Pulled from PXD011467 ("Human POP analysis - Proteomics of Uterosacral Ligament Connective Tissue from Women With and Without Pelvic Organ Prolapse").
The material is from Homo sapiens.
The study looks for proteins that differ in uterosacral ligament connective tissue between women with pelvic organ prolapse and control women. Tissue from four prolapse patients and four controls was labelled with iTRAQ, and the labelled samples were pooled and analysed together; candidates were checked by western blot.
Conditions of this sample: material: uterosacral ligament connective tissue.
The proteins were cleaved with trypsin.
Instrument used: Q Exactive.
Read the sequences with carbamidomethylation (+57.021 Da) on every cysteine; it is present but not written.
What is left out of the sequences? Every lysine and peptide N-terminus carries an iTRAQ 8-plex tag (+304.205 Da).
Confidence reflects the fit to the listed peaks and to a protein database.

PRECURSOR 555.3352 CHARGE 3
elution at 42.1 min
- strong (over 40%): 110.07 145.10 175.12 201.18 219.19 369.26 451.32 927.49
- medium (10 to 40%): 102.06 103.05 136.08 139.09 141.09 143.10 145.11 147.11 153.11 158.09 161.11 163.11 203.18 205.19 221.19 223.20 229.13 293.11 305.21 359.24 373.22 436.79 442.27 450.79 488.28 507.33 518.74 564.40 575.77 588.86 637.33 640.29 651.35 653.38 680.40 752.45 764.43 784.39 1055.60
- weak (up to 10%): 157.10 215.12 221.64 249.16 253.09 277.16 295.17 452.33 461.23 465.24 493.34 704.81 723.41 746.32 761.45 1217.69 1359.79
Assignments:
102.06  immonium E
136.08  immonium Y
158.09  y1-NH3
175.12  y1
229.13  y2-NH3
359.24  y3
369.26  b1²⁺
450.79  b2²⁺
488.28  y4
507.33  b3²⁺
588.86  b4²⁺
651.35  y5
653.38  b5²⁺
764.43  y6
927.49  y7
Peptide: KYLYEIAR
Chance of being right: 99%
Formula: C64[13C]14H126N18[15N]2O19; Theoretical neutral mass: 1662.9919 Da; Mass error: -4.8 ppm; Intensity explained: 28%; Bond coverage: 6 of 7; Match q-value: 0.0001; Precursor neutral mass: 1662.984 Da; Residues whose order the peaks leave open: I6-A7